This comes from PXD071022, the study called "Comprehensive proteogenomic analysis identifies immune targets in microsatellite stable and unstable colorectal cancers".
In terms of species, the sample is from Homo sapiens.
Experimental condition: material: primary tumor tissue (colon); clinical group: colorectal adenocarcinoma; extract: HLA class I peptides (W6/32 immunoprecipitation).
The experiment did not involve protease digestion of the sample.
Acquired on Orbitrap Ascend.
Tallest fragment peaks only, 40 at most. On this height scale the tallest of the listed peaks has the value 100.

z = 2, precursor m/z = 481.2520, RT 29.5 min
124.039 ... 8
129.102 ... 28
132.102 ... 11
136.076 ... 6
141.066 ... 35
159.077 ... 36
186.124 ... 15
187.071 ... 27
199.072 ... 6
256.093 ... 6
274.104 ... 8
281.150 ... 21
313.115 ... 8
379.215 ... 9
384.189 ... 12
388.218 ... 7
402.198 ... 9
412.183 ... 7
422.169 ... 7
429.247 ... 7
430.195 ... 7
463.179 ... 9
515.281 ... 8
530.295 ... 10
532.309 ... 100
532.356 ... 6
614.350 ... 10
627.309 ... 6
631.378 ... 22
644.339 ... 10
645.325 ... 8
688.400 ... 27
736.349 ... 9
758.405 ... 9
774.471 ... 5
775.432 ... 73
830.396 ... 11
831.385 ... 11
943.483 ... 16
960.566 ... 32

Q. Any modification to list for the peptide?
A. No.

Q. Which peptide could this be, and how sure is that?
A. GESGVGKTNL [very strong, 99%]

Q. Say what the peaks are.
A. 132.10 (y1+) | 159.08 (a2+) | 186.12 (int GK) | 187.07 (b2+) | 256.09 (b3-H2O+) | 274.10 (b3+) | 313.12 (b4-H2O+) | 379.22 (y8-H2O++) | 388.22 (y8++) | 402.20 (a5+) | 412.18 (b5-H2O+) | 430.20 (b5+) | 515.28 (y5-NH3+) | 532.31 (y5+) | 614.35 (y6-NH3+) | 631.38 (y6+) | 688.40 (y7+) | 758.41 (y8-NH3+) | 775.43 (y8+) | 830.40 (b9+)

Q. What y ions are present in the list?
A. y1, y5, y6, y7 and y8.